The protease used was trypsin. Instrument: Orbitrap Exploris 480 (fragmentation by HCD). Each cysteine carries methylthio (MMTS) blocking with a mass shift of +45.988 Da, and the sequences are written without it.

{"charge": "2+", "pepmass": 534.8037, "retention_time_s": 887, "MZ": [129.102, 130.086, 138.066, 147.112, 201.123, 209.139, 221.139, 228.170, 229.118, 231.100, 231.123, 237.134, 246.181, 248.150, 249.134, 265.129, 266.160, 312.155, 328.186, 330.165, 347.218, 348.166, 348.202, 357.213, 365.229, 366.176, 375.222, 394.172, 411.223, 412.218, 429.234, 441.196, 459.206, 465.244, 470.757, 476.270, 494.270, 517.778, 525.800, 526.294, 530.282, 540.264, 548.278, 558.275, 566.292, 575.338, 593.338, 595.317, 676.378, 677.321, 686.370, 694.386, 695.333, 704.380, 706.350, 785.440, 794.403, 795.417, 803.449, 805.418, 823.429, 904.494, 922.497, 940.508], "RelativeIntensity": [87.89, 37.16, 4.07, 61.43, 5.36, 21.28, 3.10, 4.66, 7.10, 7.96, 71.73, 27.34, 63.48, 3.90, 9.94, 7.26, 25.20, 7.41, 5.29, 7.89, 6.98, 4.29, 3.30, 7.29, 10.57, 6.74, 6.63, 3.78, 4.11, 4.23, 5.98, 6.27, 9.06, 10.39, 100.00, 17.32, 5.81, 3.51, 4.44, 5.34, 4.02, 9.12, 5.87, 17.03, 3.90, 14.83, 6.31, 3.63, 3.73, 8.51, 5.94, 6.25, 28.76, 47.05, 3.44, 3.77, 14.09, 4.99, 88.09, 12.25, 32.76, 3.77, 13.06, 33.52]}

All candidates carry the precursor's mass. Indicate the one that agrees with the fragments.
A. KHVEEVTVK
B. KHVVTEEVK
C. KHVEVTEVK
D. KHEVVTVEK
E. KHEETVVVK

Answer: C
Number of matched b and y ions: 14 for A, 13 for B, 17 for C, 12 for D and 9 for E.

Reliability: 99%
Matched peaks:
  129.10 y1-H2O
  130.09 y1-NH3
  147.11 y1
  201.12 int VT
  209.14 int HV-CO
  228.17 y2-H2O
  229.12 int VE
  237.13 int HV
  246.18 y2
  248.15 b2-H2O
  249.13 b2-NH3
  266.16 b2
  312.16 int EVT-H2O
  328.19 int VEV
  330.17 int EVT
  347.22 b3-H2O
  348.17 int HVE-H2O
  348.20 b3-NH3
  357.21 y3-H2O
  365.23 b3
  366.18 int HVE
  375.22 y3
  412.22 b7^2+
  429.23 int VEVT
  459.21 int EVTE
  465.24 int HVEV
  470.76 y8^2+
  476.27 y4
  494.27 b4
  525.80 precursor-H2O^2+
  526.29 precursor-NH3^2+
  575.34 y5
  593.34 b5
  676.38 b6-H2O
  686.37 y6-H2O
  694.39 b6
  704.38 y6
  785.44 y7-H2O
  803.45 y7
  805.42 b7-H2O
  823.43 b7
  904.49 b8-H2O
  922.50 b8
  940.51 y8